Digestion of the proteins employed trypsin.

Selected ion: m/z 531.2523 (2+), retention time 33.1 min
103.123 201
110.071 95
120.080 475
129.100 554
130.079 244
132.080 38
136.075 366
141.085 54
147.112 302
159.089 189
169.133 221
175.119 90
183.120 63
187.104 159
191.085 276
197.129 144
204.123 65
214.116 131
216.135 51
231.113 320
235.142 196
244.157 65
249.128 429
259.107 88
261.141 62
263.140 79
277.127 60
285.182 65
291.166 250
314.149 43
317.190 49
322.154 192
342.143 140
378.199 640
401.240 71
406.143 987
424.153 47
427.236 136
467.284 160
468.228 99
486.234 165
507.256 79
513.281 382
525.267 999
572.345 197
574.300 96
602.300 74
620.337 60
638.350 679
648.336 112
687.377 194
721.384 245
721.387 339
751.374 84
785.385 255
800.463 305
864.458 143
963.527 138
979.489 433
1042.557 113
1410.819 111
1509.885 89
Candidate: EFM(ox)IFSGSK (almost certain, 99%)
Modified residues: oxidation on M3
Molecular formula: C48H72N10O15S
Monoisotopic mass: 1060.4899 Da
Mass error: +0.1 ppm
Bonds covered: 6 of 8
Neutral mass: 1060.490 Da
Order taken from the database: E1-F2, G7-S8
Interpreted peaks: 525.27 (y5), 406.14 (b3-H2O), 638.35 (y6), 378.20 (y4), 120.08 (Imm-F), 721.39 (y7-CH4SO), 147.11 (y1), 785.39 (y7), 291.17 (y3), 259.11 (b2-H2O), 263.14 (y5++), 507.26 (y5-H2O), 620.34 (y6-H2O), 216.14 (y2-H2O), 424.15 (b3)